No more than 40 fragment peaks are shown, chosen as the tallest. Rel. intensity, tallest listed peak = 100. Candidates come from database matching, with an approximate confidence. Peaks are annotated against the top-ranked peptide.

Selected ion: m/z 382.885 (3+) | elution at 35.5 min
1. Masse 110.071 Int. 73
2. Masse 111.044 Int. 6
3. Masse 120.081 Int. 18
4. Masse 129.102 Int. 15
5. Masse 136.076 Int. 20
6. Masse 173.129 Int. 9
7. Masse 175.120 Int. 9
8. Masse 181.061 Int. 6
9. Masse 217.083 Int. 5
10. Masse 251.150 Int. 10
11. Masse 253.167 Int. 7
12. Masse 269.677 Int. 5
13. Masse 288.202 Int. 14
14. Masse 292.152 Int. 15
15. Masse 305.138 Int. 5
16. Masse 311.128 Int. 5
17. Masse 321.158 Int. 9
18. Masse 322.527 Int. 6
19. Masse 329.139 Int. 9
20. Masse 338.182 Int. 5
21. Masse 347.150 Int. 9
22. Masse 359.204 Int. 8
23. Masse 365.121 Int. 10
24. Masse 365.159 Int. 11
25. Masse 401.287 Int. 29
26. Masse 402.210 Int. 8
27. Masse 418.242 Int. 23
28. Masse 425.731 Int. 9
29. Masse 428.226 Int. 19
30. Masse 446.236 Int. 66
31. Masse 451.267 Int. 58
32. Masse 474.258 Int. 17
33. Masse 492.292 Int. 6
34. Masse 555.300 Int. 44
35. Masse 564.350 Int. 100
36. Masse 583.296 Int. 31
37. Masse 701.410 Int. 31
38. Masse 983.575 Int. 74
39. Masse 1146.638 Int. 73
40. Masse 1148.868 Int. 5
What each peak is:
  110.071 immonium H
  136.076 immonium Y
  251.150 internal HL
  292.152 b5^2+
  321.158 y2-17
  338.182 y2
  359.204 b3
  418.242 a4
  428.226 b4-18
  446.236 b4
  451.267 y3
  555.300 a5
  564.350 y4
  583.296 b5
  701.410 y5
  1146.638 precursor
Leading candidate: RTTSHLLRY
Conf.: confident
Mods: none | Elemental formula: C50H83N17O14 | Calculated monoisotopic mass: 1145.6305 Da | Explained intensity: 66% | Bonds covered: 5 of 8 | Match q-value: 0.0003 | Protein match: Histone-lysine N-methyltransferase 2A (KMT2A, Q03164) | Measured neutral mass: 1145.633 Da | Order taken from the database: R1-T3, R8-Y9

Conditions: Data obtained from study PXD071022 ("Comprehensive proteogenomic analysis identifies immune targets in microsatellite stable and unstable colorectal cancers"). Organism: Homo sapiens. Experimental condition: material: primary tumor tissue (sigmoid colon); clinical group: colon adenocarcinoma; extract: HLA class I peptides (W6/32 immunoprecipitation). Note that the peptides were measured with no protease digestion. The peptides were measured on Orbitrap Ascend.